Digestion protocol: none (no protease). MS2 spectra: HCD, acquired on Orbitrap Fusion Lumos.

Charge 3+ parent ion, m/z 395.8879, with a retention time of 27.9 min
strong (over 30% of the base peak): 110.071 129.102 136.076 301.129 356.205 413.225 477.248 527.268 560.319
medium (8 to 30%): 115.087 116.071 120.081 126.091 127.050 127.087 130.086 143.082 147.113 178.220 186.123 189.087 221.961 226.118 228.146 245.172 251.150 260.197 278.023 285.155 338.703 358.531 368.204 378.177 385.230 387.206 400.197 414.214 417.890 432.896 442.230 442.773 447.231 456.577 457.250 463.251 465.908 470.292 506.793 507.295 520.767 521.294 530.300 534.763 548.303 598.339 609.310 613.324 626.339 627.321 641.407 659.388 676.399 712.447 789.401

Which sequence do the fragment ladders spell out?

The precursor at m/z 395.8879 with charge 3+ has a neutral mass of 1184.642 Da.

y ladder from the C-terminus, baseline water + proton = 19.018:
y1 147.113: +128.095 = K
y2 260.197: +113.084 = L/I
y4 560.319: +300.122 = possibly H + Y, or N + W
y5 659.388: +99.069 = V
End of the y ladder to MH+: 526.26 = a gap (residues unknown)

Reading from the N-terminal end, the b series starts at a proton (1.007):
b2 228.146: +227.139 = possibly A + R, or L/I + N, or Q + V
b3 356.205: +128.059 = Q
b4 413.225: +57.020 = G
b5 527.268: +114.043 = N
b6 626.339: +99.071 = V
b7 789.401: +163.062 = Y
Final b -> MH+ less water: 378.24 = a gap (residues unknown)

Across the two ladders, b 789.401 to the complement of y 260.197: 137.06 = H

Putting the steps together: (227.139 Da)QGNVYHLK. This is not a full sequence. L stands for leucine or isoleucine, which have the same mass.

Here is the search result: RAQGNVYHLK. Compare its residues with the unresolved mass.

RA weighs 227.138, for the gap of 227.139.
The whole peptide comes to 1184.641 Da, against 1184.642 measured.

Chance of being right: 0.99
Annotated peaks: 110.071 Imm-H | 129.102 y1-H2O+ | 130.086 y1-NH3+ | 136.076 Imm-Y | 147.113 y1+ | 228.146 b2+ | 260.197 y2+ | 356.205 b3+ | 385.230 a4+ | 400.197 int(VYH) | 413.225 b4+ | 414.214 int(YHL) | 527.268 b5+ | 560.319 y4+ | 598.339 a6+ | 609.310 b6-NH3+ | 626.339 b6+ | 659.388 y5+ | 789.401 b7+